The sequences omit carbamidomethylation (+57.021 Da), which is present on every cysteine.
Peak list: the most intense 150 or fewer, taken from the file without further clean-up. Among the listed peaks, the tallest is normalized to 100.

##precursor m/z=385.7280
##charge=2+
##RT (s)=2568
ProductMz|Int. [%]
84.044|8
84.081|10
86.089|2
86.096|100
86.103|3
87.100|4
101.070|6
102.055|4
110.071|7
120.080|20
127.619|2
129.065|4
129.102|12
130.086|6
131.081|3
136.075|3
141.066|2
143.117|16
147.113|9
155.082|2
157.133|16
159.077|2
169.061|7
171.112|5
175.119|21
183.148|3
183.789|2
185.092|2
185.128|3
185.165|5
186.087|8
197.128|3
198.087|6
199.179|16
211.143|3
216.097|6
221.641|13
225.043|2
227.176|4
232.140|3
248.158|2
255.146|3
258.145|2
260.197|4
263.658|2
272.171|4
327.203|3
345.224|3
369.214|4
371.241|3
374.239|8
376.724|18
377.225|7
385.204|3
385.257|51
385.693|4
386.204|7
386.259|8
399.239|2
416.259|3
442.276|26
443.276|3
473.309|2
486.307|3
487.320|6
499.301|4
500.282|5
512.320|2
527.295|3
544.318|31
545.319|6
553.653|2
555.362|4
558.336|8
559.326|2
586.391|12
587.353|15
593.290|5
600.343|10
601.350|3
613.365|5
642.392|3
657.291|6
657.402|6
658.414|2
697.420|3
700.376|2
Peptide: QSLPLGR
Match confidence: 99%
Competing matches: none
Modifications: none; Chemical formula: C33H59N11O10; Calculated monoisotopic mass: 769.4446 Da; Precursor mass error: -4.1 ppm; Matched intensity: 35%; Backbone bonds with an ion: 6 of 6; Observed mass: 769.441 Da; Order not fixed by the main ion series: none
Fragment assignments:
84.044 → imm Q-NH3
86.096 → imm L/I
87.100 → imm L/I 13C
101.070 → a1
175.119 → y1
198.087 → b2-H2O
216.097 → b2
221.641 → y4++
232.140 → y2
345.224 → y3
376.724 → p-H2O++
377.225 → p-H2O++ 13C
442.276 → y4
443.276 → y4 13C
555.362 → y5
642.392 → y6
Likely interfering peptide: IRELTAVVQK, charge 3, m/z 386.24; its peaks: y1 147.113, y3 374.239, y4 473.309, b4 512.320, b5 613.365

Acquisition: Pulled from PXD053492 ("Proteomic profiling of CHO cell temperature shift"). Sample: Cricetulus griseus. Protein digestion was performed with trypsin. Instrument: Orbitrap Eclipse, HCD.